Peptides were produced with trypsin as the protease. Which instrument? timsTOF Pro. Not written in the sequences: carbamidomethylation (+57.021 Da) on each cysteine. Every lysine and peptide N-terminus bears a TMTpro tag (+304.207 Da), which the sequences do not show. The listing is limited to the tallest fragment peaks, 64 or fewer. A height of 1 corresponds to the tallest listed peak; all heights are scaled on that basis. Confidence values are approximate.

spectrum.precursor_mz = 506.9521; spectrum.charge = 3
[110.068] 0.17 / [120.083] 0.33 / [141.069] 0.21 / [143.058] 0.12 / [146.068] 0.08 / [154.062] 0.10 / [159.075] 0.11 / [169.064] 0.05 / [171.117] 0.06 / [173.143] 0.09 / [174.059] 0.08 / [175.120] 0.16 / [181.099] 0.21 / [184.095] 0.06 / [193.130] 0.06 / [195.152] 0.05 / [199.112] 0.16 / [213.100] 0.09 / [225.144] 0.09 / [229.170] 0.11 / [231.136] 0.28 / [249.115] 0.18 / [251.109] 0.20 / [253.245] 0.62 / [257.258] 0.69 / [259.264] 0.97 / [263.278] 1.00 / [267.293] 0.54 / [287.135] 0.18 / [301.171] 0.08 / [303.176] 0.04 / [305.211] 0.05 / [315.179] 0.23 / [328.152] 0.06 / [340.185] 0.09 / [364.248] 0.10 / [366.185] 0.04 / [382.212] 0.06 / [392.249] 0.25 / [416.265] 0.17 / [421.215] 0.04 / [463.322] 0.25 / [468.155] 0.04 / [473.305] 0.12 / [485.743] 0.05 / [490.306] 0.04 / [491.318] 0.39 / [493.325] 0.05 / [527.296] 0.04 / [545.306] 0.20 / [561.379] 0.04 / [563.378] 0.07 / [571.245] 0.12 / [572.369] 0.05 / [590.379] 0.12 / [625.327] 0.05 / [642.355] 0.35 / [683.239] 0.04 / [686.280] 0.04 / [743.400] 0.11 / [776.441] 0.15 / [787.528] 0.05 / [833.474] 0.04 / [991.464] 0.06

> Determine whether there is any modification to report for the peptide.
No, there is none to report.

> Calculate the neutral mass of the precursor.
Neutral mass = 3 × (m/z − 1.00728) = 1517.834 Da.

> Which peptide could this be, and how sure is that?
SVVADTPELQR - 0.99

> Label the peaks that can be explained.
175.120: y1; 303.176: y2; 328.152: internal TPE; 340.185: internal PEL; 364.248: a1; 392.249: b1; 416.265: y3; 463.322: a2; 473.305: b2-H2O; 491.318: b2; 527.296: y4-H2O; 545.306: y4; 572.369: b3-H2O; 590.379: b3; 625.327: y5-NH3; 642.355: y5; 743.400: y6; 776.441: b5

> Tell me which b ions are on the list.
b1, b2, b3 and b5.

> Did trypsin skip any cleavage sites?
Missed sites: 0.

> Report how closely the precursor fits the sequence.
The calculated m/z equals 506.9531; accordingly, the error equals -1.9 ppm.